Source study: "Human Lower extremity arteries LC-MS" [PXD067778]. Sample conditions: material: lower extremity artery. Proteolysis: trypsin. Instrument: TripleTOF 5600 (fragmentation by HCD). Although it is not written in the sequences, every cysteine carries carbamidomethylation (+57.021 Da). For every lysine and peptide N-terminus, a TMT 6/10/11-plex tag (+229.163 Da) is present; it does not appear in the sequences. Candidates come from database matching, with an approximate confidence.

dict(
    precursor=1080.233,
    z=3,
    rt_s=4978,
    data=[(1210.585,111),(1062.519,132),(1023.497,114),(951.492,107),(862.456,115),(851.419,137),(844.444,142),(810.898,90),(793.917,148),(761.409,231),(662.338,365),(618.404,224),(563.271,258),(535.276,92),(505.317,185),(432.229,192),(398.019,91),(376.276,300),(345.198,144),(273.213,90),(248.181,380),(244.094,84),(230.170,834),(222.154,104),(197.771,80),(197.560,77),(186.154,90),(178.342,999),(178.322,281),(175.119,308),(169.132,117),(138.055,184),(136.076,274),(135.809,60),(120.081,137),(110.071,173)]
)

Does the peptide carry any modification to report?
No, none to report.

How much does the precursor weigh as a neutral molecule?
The m/z less the proton mass (1.00728), all multiplied by 3, is 3237.677 Da.

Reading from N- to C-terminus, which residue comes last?
K, lysine.

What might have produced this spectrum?
DSMVVTWARPVDDGGTEIEGYILEK
Estimated confidence: confident

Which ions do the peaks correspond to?
136.076  imm Y
230.170  whole tag
345.198  b1
376.276  y1
432.229  b2
505.317  y2
535.276  a3
563.271  b3
618.404  y3
662.338  b4
761.409  b5
793.917  b12++
844.444  b6-H2O
862.456  b6
1023.497  b17++

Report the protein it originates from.
Titin (TTN, Q8WZ42), residues 25843 to 25867.

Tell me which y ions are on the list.
y1, y2 and y3.